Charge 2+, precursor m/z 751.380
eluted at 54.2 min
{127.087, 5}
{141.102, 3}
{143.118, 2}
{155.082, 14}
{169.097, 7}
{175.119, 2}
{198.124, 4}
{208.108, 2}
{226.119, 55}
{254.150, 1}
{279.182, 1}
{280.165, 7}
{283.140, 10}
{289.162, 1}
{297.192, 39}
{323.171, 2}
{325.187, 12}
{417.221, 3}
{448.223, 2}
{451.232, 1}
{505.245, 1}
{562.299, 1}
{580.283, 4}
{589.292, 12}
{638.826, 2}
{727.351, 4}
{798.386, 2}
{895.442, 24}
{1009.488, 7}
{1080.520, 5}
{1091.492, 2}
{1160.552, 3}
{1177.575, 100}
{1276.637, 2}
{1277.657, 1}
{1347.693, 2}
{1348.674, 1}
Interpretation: GPAVPANPAFYGGQR, very strong, 99%
Modifications: none
Formula: C68H100N20O19
Share of listed intensity explained: 94%
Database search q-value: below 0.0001
Order not shown by the fragments: G1-P2, G12-Q14
Peak labels: 127.087 (a2); 141.102 (internal PA-CO); 155.082 (b2); 169.097 (internal PA); 175.119 (y1); 198.124 (a3); 208.108 (b3-H2O); 226.119 (b3); 283.140 (internal PAN); 297.192 (a4); 325.187 (b4); 417.221 (y4); 448.223 (y8(2+)); 451.232 (internal PANPA); 505.245 (y9(2+)); 580.283 (y5); 589.292 (y11(2+)); 638.826 (y12(2+)); 727.351 (y6); 798.386 (y7); 895.442 (y8); 1009.488 (y9); 1080.520 (y10); 1160.552 (y11-NH3); 1177.575 (y11); 1276.637 (y12)

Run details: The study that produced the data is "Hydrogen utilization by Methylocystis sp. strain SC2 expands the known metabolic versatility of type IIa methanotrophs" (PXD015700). The analysed material came from Methylocystis hydrogenophila. Sample details: strain: SC2; material: cells. The sample was digested using trypsin. Instrument for these spectra: Q Exactive.